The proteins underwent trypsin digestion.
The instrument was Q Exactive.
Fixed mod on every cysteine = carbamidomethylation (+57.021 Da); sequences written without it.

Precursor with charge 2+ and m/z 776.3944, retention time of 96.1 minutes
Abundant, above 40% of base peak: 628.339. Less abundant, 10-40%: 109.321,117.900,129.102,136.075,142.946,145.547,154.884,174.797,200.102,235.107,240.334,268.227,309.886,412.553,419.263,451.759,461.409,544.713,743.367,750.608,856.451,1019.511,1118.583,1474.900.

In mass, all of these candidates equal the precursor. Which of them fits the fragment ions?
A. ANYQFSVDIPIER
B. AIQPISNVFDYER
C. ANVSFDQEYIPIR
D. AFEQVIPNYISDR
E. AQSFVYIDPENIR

E: AQSFVYIDPENIR. Matching the b and y ions to the spectrum gives 0 for A, 0 for B, 0 for C, 0 for D and 6 for E.

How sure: 99%
Ions assigned:
- y5, 628.339
- y8, 1019.511
- y9, 1118.583
- y6, 743.367
- internal SF, 235.107
- y7, 856.451
- imm. Y, 136.075
- b2, 200.102